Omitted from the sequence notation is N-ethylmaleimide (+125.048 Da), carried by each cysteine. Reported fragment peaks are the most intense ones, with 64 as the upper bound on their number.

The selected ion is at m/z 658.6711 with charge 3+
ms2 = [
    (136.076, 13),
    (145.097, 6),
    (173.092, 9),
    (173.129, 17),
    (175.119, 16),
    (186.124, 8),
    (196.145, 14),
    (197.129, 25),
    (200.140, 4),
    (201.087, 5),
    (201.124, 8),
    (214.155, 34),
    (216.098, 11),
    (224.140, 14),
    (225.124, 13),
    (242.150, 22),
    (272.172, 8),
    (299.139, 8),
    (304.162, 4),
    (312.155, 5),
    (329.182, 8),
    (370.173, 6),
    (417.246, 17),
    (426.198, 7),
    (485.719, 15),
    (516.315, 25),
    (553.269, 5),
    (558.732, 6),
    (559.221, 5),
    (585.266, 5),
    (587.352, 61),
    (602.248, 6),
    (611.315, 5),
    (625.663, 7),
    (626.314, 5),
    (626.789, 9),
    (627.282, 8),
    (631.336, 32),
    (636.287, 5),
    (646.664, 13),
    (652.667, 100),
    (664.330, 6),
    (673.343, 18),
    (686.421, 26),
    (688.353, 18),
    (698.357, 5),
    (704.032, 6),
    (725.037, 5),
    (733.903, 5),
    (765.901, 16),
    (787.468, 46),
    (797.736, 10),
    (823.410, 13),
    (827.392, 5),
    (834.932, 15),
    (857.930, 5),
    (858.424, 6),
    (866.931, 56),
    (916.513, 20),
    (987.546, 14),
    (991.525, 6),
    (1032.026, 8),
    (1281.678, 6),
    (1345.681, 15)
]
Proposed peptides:
#1 QLSDGKPNM[+15.9949]AETVAVIER (almost certain, 99%)
Mods: oxidation on M9 | Monoisotopic mass: 1972.9888 Da | Precursor error: +1.4 ppm | Matched intensity: 73% | Source protein: Karst, isoform E (kst, A8JNJ6) | Location: 1302-1319 | Protein's organism: Drosophila melanogaster | Observed mass: 1972.991 Da
Fragment matches: 173.092: internal-AE-CO; 173.129: internal-LS-CO; 175.119: y(1); 186.124: internal-GK; 201.087: internal-AE; 201.124: internal-LS; 214.155: a(2); 224.140: b(2)-H2O; 225.124: b(2)-NH3; 242.150: b(2); 304.162: y(2); 312.155: b(3)-NH3; 329.182: b(3); 417.246: y(3); 426.198: b(4)-H2O; 485.719: b(9)-NH3++; 516.315: y(4); 559.221: internal-PNM[+15.9949]AE; 585.266: b(11)-H2O++; 587.352: y(5); 611.315: b(6)-H2O; 636.287: b(12)-NH3++; 652.667: prec-H2O+++; 673.343: y(12)++; 686.421: y(6); 733.903: y(14)-CH4SO++; 765.901: y(14)++; 787.468: y(7); 823.410: y(15)++; 834.932: y(16)-CH4SO++; 857.930: y(16)-H2O++; 858.424: y(16)-NH3++; 866.931: y(16)++; 916.513: y(8); 987.546: y(9); 1281.678: y(12)-CH4SO; 1345.681: y(12)

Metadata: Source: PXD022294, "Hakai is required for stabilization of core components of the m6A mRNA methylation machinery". Sampled organism(s): Drosophila melanogaster. Sample conditions: strain: S2R+; material: cells; genotype: control knockdown (lacZ dsRNA). Proteolysis: trypsin. Fragment spectra were generated by HCD and measured on Q Exactive Plus.